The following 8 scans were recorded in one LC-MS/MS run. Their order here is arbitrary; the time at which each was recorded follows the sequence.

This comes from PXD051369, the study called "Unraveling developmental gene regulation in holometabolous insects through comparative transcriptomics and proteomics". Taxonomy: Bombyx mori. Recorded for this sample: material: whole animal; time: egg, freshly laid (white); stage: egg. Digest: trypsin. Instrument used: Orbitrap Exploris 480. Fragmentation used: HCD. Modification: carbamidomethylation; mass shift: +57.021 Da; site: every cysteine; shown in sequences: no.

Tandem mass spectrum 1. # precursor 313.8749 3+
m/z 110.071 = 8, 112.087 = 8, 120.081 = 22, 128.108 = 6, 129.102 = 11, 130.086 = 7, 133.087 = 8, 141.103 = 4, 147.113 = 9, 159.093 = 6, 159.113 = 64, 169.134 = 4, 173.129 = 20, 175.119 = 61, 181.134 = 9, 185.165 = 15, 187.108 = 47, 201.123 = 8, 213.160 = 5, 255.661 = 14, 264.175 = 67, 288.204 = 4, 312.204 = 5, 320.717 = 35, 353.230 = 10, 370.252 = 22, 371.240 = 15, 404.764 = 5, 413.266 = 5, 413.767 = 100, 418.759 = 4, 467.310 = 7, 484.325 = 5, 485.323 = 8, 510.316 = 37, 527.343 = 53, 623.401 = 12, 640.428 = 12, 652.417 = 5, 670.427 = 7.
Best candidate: LSVLPVRR, probability 99%
Fragment annotation:
m/z 110.071 = 8 "?", 112.087 = 8 "imm. R-NH3", 120.081 = 22 "?", 128.108 = 6 "?", 129.102 = 11 "?", 130.086 = 7 "?", 133.087 = 8 "?", 141.103 = 4 "?", 147.113 = 9 "?", 159.093 = 6 "?", 159.113 = 64 "internal SV-CO", 169.134 = 4 "?", 173.129 = 20 "a2", 175.119 = 61 "y1", 181.134 = 9 "?", 185.165 = 15 "internal VL-CO", 187.108 = 47 "internal SV", 201.123 = 8 "b2", 213.160 = 5 "internal VL", 255.661 = 14 "y4-NH3(2+)", 264.175 = 67 "y4(2+)", 288.204 = 4 "?", 312.204 = 5 "y5-NH3(2+)", 320.717 = 35 "y5(2+)", 353.230 = 10 "internal PVR", 370.252 = 22 "y6(2+)", 371.240 = 15 "?", 404.764 = 5 "y7-H2O(2+)", 413.266 = 5 "y3-NH3", 413.767 = 100 "y7(2+)", 418.759 = 4 "?", 467.310 = 7 "?", 484.325 = 5 "?", 485.323 = 8 "?", 510.316 = 37 "y4-NH3", 527.343 = 53 "y4", 623.401 = 12 "y5-NH3", 640.428 = 12 "y5", 652.417 = 5 "?", 670.427 = 7 "?".
RT: 55.5 min

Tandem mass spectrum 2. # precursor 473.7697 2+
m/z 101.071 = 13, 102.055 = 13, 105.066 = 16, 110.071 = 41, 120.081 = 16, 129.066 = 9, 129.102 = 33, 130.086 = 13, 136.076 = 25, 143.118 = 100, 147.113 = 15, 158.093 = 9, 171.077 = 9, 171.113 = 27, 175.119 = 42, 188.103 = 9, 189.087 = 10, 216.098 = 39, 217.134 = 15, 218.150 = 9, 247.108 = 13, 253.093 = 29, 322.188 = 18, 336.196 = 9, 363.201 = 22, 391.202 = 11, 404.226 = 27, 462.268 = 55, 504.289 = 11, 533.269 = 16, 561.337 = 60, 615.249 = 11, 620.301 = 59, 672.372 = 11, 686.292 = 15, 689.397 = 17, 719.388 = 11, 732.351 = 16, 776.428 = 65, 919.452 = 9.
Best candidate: GISQVVTSR, probability 99%
Fragment annotation:
m/z 101.071 = 13 "imm. Q", 102.055 = 13 "?", 105.066 = 16 "?", 110.071 = 41 "?", 120.081 = 16 "?", 129.066 = 9 "?", 129.102 = 33 "?", 130.086 = 13 "?", 136.076 = 25 "?", 143.118 = 100 "a2", 147.113 = 15 "?", 158.093 = 9 "y1-NH3", 171.077 = 9 "internal TS-H2O", 171.113 = 27 "b2", 175.119 = 42 "y1", 188.103 = 9 "?", 189.087 = 10 "internal TS", 216.098 = 39 "?", 217.134 = 15 "?", 218.150 = 9 "?", 247.108 = 13 "?", 253.093 = 29 "?", 322.188 = 18 "?", 336.196 = 9 "y6-H2O(2+)", 363.201 = 22 "y3", 391.202 = 11 "?", 404.226 = 27 "?", 462.268 = 55 "y4", 504.289 = 11 "?", 533.269 = 16 "?", 561.337 = 60 "y5", 615.249 = 11 "?", 620.301 = 59 "?", 672.372 = 11 "y6-NH3", 686.292 = 15 "?", 689.397 = 17 "y6", 719.388 = 11 "?", 732.351 = 16 "?", 776.428 = 65 "y7", 919.452 = 9 "?".
Further peaks fit a co-eluting peptide: NTFHDAISETQR (3+, m/z 473.56): b2 = 216.098, y3 = 404.226, y4 = 533.269, b5 = 615.249, y5 = 620.301, b6 = 686.292, y8 = 919.452
RT: 45.6 min

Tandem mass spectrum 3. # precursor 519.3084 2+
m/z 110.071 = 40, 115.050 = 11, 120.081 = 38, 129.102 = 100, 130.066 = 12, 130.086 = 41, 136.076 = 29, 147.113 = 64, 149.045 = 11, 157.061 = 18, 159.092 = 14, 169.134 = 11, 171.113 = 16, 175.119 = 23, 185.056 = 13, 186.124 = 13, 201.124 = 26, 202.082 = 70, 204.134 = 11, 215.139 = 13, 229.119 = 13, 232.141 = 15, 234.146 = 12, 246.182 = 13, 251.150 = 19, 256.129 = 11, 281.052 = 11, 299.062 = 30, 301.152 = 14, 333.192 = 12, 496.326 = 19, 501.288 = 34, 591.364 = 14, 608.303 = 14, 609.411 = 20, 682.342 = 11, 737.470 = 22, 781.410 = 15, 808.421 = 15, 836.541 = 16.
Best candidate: SNVQLHLVK, probability 99%
Fragment annotation:
m/z 110.071 = 40 "imm. H", 115.050 = 11 "?", 120.081 = 38 "?", 129.102 = 100 "y1-H2O", 130.066 = 12 "?", 130.086 = 41 "y1-NH3", 136.076 = 29 "?", 147.113 = 64 "y1", 149.045 = 11 "?", 157.061 = 18 "?", 159.092 = 14 "?", 169.134 = 11 "?", 171.113 = 16 "?", 175.119 = 23 "?", 185.056 = 13 "b2-NH3", 186.124 = 13 "?", 201.124 = 26 "?", 202.082 = 70 "b2", 204.134 = 11 "?", 215.139 = 13 "?", 229.119 = 13 "?", 232.141 = 15 "?", 234.146 = 12 "?", 246.182 = 13 "y2", 251.150 = 19 "?", 256.129 = 11 "?", 281.052 = 11 "?", 299.062 = 30 "?", 301.152 = 14 "b3", 333.192 = 12 "?", 496.326 = 19 "y4", 501.288 = 34 "?", 591.364 = 14 "?", 608.303 = 14 "?", 609.411 = 20 "y5", 682.342 = 11 "?", 737.470 = 22 "y6", 781.410 = 15 "?", 808.421 = 15 "?", 836.541 = 16 "y7".
RT: 51.1 min

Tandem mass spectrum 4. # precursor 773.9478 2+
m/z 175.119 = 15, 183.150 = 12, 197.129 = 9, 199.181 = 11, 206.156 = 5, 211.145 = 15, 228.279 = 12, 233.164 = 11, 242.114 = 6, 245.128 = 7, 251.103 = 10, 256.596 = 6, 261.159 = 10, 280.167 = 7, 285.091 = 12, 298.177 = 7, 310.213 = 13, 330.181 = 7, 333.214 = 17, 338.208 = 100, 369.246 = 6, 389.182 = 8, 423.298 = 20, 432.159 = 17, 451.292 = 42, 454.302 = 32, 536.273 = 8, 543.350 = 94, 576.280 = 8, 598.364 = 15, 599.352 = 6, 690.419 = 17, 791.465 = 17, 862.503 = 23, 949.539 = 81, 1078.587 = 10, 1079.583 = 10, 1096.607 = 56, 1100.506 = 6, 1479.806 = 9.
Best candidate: [-17.0265]-QILLFSATFPLSVK, probability 99%
Fragment annotation:
m/z 175.119 = 15 "?", 183.150 = 12 "internal PL-CO", 197.129 = 9 "a2", 199.181 = 11 "?", 206.156 = 5 "?", 211.145 = 15 "internal PL", 228.279 = 12 "?", 233.164 = 11 "internal LF-CO", 242.114 = 6 "?", 245.128 = 7 "internal FP", 251.103 = 10 "?", 256.596 = 6 "?", 261.159 = 10 "internal LF", 280.167 = 7 "internal PLS-H2O", 285.091 = 12 "?", 298.177 = 7 "internal PLS", 310.213 = 13 "a3", 330.181 = 7 "?", 333.214 = 17 "y3", 338.208 = 100 "b3", 369.246 = 6 "?", 389.182 = 8 "?", 423.298 = 20 "a4", 432.159 = 17 "?", 451.292 = 42 "b4", 454.302 = 32 "?", 536.273 = 8 "?", 543.350 = 94 "y5", 576.280 = 8 "?", 598.364 = 15 "b5", 599.352 = 6 "?", 690.419 = 17 "y6", 791.465 = 17 "y7", 862.503 = 23 "y8", 949.539 = 81 "y9", 1078.587 = 10 "y10-H2O", 1079.583 = 10 "y10-NH3", 1096.607 = 56 "y10", 1100.506 = 6 "?", 1479.806 = 9 "?".
RT: 114.8 min

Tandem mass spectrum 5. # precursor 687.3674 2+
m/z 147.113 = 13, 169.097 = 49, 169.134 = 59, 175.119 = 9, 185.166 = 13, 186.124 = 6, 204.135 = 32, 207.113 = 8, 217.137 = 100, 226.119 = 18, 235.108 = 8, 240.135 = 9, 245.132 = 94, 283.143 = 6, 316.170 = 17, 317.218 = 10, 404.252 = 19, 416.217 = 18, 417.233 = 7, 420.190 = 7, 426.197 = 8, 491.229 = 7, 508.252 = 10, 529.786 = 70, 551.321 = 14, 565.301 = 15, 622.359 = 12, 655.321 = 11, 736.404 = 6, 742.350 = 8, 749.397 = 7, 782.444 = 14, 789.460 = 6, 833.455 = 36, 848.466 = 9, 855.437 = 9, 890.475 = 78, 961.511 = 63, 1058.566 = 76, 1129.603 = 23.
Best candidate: LMAPAGPNAFSLGK, probability 99%
Fragment annotation:
m/z 147.113 = 13 "y1", 169.097 = 49 "internal AP", 169.134 = 59 "?", 175.119 = 9 "?", 185.166 = 13 "?", 186.124 = 6 "y2-H2O", 204.135 = 32 "y2", 207.113 = 8 "internal FS-CO", 217.137 = 100 "a2", 226.119 = 18 "internal PAG", 235.108 = 8 "internal FS", 240.135 = 9 "internal APA", 245.132 = 94 "b2", 283.143 = 6 "internal PNA", 316.170 = 17 "b3", 317.218 = 10 "y3", 404.252 = 19 "y4", 416.217 = 18 "?", 417.233 = 7 "y8(2+)", 420.190 = 7 "internal NAFS", 426.197 = 8 "?", 491.229 = 7 "?", 508.252 = 10 "internal PAGPNA", 529.786 = 70 "y11(2+)", 551.321 = 14 "y5", 565.301 = 15 "y12(2+)", 622.359 = 12 "y6", 655.321 = 11 "?", 736.404 = 6 "y7", 742.350 = 8 "?", 749.397 = 7 "?", 782.444 = 14 "?", 789.460 = 6 "?", 833.455 = 36 "y8", 848.466 = 9 "?", 855.437 = 9 "?", 890.475 = 78 "y9", 961.511 = 63 "y10", 1058.566 = 76 "y11", 1129.603 = 23 "y12".
RT: 86.4 min

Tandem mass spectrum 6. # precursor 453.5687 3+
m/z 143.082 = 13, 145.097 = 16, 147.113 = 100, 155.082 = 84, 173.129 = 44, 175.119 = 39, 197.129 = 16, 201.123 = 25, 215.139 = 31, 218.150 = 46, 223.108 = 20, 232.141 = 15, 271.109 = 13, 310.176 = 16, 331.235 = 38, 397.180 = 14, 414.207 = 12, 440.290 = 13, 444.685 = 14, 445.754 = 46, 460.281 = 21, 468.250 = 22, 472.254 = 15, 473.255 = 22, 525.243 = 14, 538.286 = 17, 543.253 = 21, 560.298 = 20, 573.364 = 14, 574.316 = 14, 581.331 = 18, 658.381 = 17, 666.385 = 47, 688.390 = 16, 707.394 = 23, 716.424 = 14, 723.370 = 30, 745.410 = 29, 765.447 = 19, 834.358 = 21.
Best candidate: EREQQDLELAK, probability 99%
Fragment annotation:
m/z 143.082 = 13 "?", 145.097 = 16 "?", 147.113 = 100 "y1", 155.082 = 84 "?", 173.129 = 44 "?", 175.119 = 39 "?", 197.129 = 16 "?", 201.123 = 25 "y2-NH3", 215.139 = 31 "?", 218.150 = 46 "y2", 223.108 = 20 "?", 232.141 = 15 "?", 271.109 = 13 "?", 310.176 = 16 "?", 331.235 = 38 "y3", 397.180 = 14 "b3-H2O", 414.207 = 12 "?", 440.290 = 13 "?", 444.685 = 14 "?", 445.754 = 46 "?", 460.281 = 21 "y4", 468.250 = 22 "?", 472.254 = 15 "?", 473.255 = 22 "?", 525.243 = 14 "b4-H2O", 538.286 = 17 "?", 543.253 = 21 "b4", 560.298 = 20 "?", 573.364 = 14 "y5", 574.316 = 14 "?", 581.331 = 18 "?", 658.381 = 17 "?", 666.385 = 47 "?", 688.390 = 16 "y6", 707.394 = 23 "?", 716.424 = 14 "?", 723.370 = 30 "?", 745.410 = 29 "?", 765.447 = 19 "?", 834.358 = 21 "?".
RT: 39.6 min

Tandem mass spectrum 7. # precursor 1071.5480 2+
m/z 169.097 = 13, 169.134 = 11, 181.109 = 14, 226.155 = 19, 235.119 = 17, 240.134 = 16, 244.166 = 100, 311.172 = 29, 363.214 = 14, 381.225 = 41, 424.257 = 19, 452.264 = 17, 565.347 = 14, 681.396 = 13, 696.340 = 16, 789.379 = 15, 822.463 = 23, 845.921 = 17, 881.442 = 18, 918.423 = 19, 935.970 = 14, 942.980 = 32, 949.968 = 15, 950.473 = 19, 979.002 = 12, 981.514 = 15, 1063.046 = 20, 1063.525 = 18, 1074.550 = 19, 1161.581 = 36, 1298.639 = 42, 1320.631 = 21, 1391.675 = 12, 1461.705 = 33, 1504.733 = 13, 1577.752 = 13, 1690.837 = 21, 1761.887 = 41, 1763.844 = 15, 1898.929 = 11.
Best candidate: VSAPVNLYHSHDAWLAHPK, probability 99%
Fragment annotation:
m/z 169.097 = 13 "b2-H2O", 169.134 = 11 "?", 181.109 = 14 "?", 226.155 = 19 "y2-H2O", 235.119 = 17 "internal HP", 240.134 = 16 "b3-H2O", 244.166 = 100 "y2", 311.172 = 29 "internal PVN", 363.214 = 14 "y3-H2O", 381.225 = 41 "y3", 424.257 = 19 "internal PVNL", 452.264 = 17 "y4", 565.347 = 14 "y5", 681.396 = 13 "b7", 696.340 = 16 "b13(2+)", 789.379 = 15 "b14(2+)", 822.463 = 23 "y7", 845.921 = 17 "b15(2+)", 881.442 = 18 "b16(2+)", 918.423 = 19 "?", 935.970 = 14 "?", 942.980 = 32 "y16(2+)", 949.968 = 15 "b17(2+)", 950.473 = 19 "b17(2+)+i", 979.002 = 12 "?", 981.514 = 15 "b9", 1063.046 = 20 "?", 1063.525 = 18 "?", 1074.550 = 19 "y9", 1161.581 = 36 "y10", 1298.639 = 42 "y11", 1320.631 = 21 "b12", 1391.675 = 12 "b13", 1461.705 = 33 "y12", 1504.733 = 13 "?", 1577.752 = 13 "b14", 1690.837 = 21 "b15", 1761.887 = 41 "b16", 1763.844 = 15 "?", 1898.929 = 11 "b17".
RT: 66.4 min

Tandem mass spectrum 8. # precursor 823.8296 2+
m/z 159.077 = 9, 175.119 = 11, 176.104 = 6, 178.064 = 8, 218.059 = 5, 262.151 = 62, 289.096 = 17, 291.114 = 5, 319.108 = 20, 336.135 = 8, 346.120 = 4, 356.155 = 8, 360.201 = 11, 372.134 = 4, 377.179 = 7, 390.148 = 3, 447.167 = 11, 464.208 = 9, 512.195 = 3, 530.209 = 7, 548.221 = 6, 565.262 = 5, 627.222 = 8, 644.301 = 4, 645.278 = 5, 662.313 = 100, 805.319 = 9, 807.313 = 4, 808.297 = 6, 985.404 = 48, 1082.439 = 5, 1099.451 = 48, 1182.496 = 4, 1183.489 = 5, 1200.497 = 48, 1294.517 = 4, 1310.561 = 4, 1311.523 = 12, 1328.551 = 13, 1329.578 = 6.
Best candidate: TGCQTNYCPTSDSR, probability 99%
Fragment annotation:
m/z 159.077 = 9 "b2", 175.119 = 11 "y1", 176.104 = 6 "?", 178.064 = 8 "?", 218.059 = 5 "internal GC", 262.151 = 62 "y2", 289.096 = 17 "internal CQ", 291.114 = 5 "a3", 319.108 = 20 "b3", 336.135 = 8 "?", 346.120 = 4 "internal GCQ", 356.155 = 8 "?", 360.201 = 11 "?", 372.134 = 4 "internal CQT-H2O", 377.179 = 7 "y3", 390.148 = 3 "internal CQT", 447.167 = 11 "b4", 464.208 = 9 "y4", 512.195 = 3 "?", 530.209 = 7 "b5-H2O", 548.221 = 6 "?", 565.262 = 5 "y5", 627.222 = 8 "?", 644.301 = 4 "y6-H2O", 645.278 = 5 "?", 662.313 = 100 "y6", 805.319 = 9 "y7-NH3", 807.313 = 4 "b7-H2O", 808.297 = 6 "b7-NH3", 985.404 = 48 "y8", 1082.439 = 5 "?", 1099.451 = 48 "y9", 1182.496 = 4 "y10-H2O", 1183.489 = 5 "?", 1200.497 = 48 "y10", 1294.517 = 4 "?", 1310.561 = 4 "?", 1311.523 = 12 "y11-NH3", 1328.551 = 13 "y11", 1329.578 = 6 "?".
RT: 31.8 min